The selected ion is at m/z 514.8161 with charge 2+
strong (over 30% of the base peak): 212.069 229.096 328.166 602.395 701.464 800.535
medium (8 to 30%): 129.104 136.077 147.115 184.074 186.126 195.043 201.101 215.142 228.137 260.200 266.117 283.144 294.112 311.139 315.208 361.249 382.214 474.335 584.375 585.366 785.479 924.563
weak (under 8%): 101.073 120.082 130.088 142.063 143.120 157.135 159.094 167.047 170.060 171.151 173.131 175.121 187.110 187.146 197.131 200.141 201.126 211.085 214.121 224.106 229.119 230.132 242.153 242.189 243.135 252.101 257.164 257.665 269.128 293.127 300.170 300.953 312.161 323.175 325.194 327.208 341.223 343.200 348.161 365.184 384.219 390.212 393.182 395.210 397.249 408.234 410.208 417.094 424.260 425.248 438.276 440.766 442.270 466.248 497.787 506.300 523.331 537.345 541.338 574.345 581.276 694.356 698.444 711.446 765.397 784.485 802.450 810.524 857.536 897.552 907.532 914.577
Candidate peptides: {"NNVVQLTLK": "99%"}
Modified residues: none
Molecular formula: C45H81N13O14
Calculated monoisotopic mass: 1027.6026 Da
Mass error: +14.6 ppm
Bond coverage: 8 of 8
Residues the ladder does not order: none
Fragment ions: Q immonium at 101.073, y1-H2O at 129.104, y1-NH3 at 130.088, y1 at 147.115, internal NV-CO at 186.126, internal LT-CO at 187.146, internal LT-H2O at 197.131, internal VQ-CO at 200.141, a2 at 201.101, b2-H2O at 211.085, b2-NH3 at 212.069, internal NV at 214.121, internal LT at 215.142, internal VQ at 228.137, b2 at 229.096, internal QL at 242.153, y2-H2O at 242.189, y2 at 260.200, a3 at 300.170, b3-NH3 at 311.139, internal QLT-H2O at 325.194, internal VVQ at 327.208, b3 at 328.166, internal VQL at 341.223, internal QLT at 343.200, y3 at 361.249, b4-NH3 at 410.208, internal VQLT at 442.270, y4 at 474.335, parent-NH3++ at 506.300, y5-NH3 at 585.366, y5 at 602.395, y6 at 701.464, y7 at 800.535, y8-NH3 at 897.552, y8 at 914.577

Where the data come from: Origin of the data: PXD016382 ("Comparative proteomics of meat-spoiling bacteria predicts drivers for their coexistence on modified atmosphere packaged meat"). Conditions of this sample: material: bacterial cells; medium: meat simulation medium; time: exponential growth phase. Protease used: trypsin. The mass spectrometer used was Q Exactive HF-X, with HCD as the fragmentation method.